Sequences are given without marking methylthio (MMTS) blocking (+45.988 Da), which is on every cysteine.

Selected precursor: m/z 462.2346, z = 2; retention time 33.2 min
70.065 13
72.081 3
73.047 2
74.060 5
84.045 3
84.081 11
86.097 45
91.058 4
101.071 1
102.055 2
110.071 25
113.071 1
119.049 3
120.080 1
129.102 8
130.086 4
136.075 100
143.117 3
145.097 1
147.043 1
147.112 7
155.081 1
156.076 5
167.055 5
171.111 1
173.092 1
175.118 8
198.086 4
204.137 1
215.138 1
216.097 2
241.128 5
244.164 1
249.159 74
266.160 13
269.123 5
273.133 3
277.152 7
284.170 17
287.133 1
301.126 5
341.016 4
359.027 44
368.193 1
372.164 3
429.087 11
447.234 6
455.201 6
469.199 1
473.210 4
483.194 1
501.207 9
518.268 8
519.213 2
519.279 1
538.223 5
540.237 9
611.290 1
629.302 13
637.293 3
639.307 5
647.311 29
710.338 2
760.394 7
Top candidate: YIEAYHK
Reliability: confident, 99%
Modified residues: none | Chemical formula: C44H62N10O12 | Calculated mass: 922.4549 Da | Share of listed intensity explained: 68% | Backbone bonds with an ion: 6 of 6 | Stretches of unproven order: none
Assigned peaks:
70.065 13 unassigned
72.081 3 unassigned
73.047 2 unassigned
74.060 5 unassigned
84.045 3 immonium E-H2O
84.081 11 immonium K-NH3
86.097 45 immonium L/I
91.058 4 unassigned
101.071 1 unassigned
102.055 2 immonium E
110.071 25 immonium H
113.071 1 unassigned
119.049 3 unassigned
120.080 1 unassigned
129.102 8 y1-H2O
130.086 4 y1-NH3
136.075 100 immonium Y
143.117 3 unassigned
145.097 1 unassigned
147.043 1 unassigned
147.112 7 y1
155.081 1 unassigned
156.076 5 unassigned
167.055 5 unassigned
171.111 1 unassigned
173.092 1 unassigned
175.118 8 unassigned
198.086 4 unassigned
204.137 1 unassigned
215.138 1 unassigned
216.097 2 unassigned
241.128 5 unassigned
244.164 1 unassigned
249.159 74 a2
266.160 13 y2-H2O
269.123 5 unassigned
273.133 3 internal YH-CO
277.152 7 b2
284.170 17 y2
287.133 1 unassigned
301.126 5 internal YH
341.016 4 unassigned
359.027 44 unassigned
368.193 1 unassigned
372.164 3 internal AYH
429.087 11 unassigned
447.234 6 y3
455.201 6 unassigned
469.199 1 unassigned
473.210 4 unassigned
483.194 1 unassigned
501.207 9 internal EAYH
518.268 8 y4
519.213 2 unassigned
519.279 1 unassigned
538.223 5 unassigned
540.237 9 unassigned
611.290 1 unassigned
629.302 13 y5-H2O
637.293 3 unassigned
639.307 5 unassigned
647.311 29 y5
710.338 2 unassigned
760.394 7 y6

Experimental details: Species of origin: Saccharomyces cerevisiae. The peptides come from proteins digested with trypsin. Data acquired on Q Exactive.